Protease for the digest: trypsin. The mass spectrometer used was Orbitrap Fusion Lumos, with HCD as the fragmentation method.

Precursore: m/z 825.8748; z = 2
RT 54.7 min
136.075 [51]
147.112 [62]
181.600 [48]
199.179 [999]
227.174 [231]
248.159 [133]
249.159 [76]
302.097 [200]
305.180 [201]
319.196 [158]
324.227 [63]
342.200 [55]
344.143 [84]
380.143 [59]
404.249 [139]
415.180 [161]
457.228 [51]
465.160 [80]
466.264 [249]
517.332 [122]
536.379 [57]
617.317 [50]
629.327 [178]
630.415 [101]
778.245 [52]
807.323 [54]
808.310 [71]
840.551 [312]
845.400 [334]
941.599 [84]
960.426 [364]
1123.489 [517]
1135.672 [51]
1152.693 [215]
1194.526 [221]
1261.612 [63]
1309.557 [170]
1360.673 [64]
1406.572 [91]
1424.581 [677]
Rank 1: LIN(+0.98)DAYDSEYFATK (very strong)
Molecular formula: C75H107N15O27 | Monoisotopic mass: 1649.7461 Da | Mass error: -6.7 ppm | Explained intensity: 74% | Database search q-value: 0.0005 | Precursor neutral mass: 1649.735 Da
What each peak is: 147.112: y1+; 248.159: y2+; 319.196: y3+; 466.264: y4+; 629.327: y5+; 845.400: y7+; 960.426: y8+; 1123.489: y9+; 1194.526: y10+; 1309.557: y11+; 1424.581: y12+; 227.174: b2+; 342.200: b3+; 457.228: b4+; 1406.572: y12-H2O+; 199.179: a2+; 302.097: int. N(+0.98)DA; 344.143: int. IN(+0.98)D; 380.143: int. SEY; 415.180: int. IN(+0.98)DA; 465.160: int. N(+0.98)DAY; 136.075: imm(Y)